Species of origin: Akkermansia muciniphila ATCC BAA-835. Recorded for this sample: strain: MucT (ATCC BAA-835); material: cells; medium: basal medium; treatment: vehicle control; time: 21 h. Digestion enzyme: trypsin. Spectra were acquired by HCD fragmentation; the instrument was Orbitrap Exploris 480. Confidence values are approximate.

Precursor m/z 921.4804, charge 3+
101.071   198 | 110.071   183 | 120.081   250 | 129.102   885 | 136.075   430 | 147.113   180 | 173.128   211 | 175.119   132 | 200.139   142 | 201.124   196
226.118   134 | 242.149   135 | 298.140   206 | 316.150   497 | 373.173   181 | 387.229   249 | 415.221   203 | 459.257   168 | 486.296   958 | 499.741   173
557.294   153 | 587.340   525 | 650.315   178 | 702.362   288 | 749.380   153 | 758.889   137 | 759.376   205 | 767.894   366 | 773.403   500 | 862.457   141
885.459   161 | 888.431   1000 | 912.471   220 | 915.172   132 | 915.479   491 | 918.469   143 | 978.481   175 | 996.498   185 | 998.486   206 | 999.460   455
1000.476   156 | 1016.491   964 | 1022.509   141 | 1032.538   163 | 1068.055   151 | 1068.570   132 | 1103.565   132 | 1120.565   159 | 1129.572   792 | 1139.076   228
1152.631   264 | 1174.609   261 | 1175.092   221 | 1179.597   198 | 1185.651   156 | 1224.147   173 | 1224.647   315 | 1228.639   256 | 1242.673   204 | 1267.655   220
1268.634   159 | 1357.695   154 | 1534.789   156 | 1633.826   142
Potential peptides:
1. LSDVAANTLKTAGYEVIQDADTPLEK, probability 99%
Molecular formula: C120H196N30O44; Calculated monoisotopic mass: 2761.4022 Da; Taxon: Akkermansia muciniphila; Observed mass: 2761.419 Da
Fragment annotation: {"147.113": "y1", "486.296": "y4", "587.340": "y5", "702.362": "y6", "773.403": "y7", "888.431": "y8", "1016.491": "y9", "1129.572": "y10", "1228.639": "y11", "1357.695": "y12", "1103.565": "y20^2", "1174.609": "y22^2", "1224.147": "y23^2", "201.124": "b2", "316.150": "b3", "415.221": "b4", "557.294": "b6", "885.459": "b9", "1185.651": "b12", "1242.673": "b13", "1534.789": "b15", "767.894": "b15^2", "1633.826": "b16", "1139.076": "b22^2", "129.102": "y1-18", "998.486": "y9-18", "999.460": "y9-17", "499.741": "y9-18^2", "298.140": "b3-18", "1224.647": "b13-18", "758.889": "b15-18^2", "759.376": "b15-17^2", "1022.509": "b20-17^2", "173.128": "a2", "915.479": "prec-18^3", "242.149": "internal IQ", "373.173": "internal SDVA", "101.071": "Imm-Q", "136.075": "Imm-Y"}